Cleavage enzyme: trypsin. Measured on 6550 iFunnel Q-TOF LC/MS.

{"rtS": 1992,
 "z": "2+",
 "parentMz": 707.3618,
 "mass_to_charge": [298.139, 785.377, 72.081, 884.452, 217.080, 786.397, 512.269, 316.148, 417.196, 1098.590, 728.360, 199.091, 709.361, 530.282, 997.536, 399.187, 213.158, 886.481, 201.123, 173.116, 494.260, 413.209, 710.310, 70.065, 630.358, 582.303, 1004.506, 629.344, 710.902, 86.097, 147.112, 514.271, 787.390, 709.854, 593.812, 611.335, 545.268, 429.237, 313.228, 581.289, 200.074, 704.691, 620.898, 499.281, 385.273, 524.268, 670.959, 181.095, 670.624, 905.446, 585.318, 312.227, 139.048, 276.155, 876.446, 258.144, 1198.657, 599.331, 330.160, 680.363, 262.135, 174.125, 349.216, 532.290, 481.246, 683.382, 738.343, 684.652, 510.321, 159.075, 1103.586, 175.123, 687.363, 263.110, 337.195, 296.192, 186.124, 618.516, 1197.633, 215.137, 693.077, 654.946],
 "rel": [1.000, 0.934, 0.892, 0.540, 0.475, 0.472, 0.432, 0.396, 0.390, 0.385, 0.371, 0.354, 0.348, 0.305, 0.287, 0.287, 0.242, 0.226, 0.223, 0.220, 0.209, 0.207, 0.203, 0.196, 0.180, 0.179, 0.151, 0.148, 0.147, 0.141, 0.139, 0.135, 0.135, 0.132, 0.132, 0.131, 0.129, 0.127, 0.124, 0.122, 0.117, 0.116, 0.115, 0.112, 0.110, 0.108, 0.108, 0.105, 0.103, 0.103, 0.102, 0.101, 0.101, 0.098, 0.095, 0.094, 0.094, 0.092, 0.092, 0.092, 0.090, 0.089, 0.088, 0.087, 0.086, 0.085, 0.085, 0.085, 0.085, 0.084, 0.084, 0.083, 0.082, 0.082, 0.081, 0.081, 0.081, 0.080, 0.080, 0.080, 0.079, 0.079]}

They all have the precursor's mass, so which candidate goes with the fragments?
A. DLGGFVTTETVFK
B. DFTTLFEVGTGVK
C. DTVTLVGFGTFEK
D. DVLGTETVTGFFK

C: DTVTLVGFGTFEK. Tally of matched b and y ions: 1 for A, 1 for B, 17 for C and 1 for D.

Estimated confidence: 99%
Fragment annotation:
- 147.11: y1
- 276.16: y2
- 524.27: y4
- 581.29: y5
- 728.36: y6
- 785.38: y7
- 884.45: y8
- 997.54: y9
- 499.28: y9(2+)
- 1098.59: y10
- 1197.63: y11
- 599.33: y11(2+)
- 217.08: b2
- 316.15: b3
- 417.20: b4
- 530.28: b5
- 629.34: b6
- 258.14: y2-18
- 298.14: b3-18
- 399.19: b4-18
- 512.27: b5-18
- 611.34: b6-18
- 159.08: internal GT
- 201.12: internal TV
- 213.16: internal LV
- 215.14: internal TL
- 72.08: Imm-V
- 86.10: Imm-L/I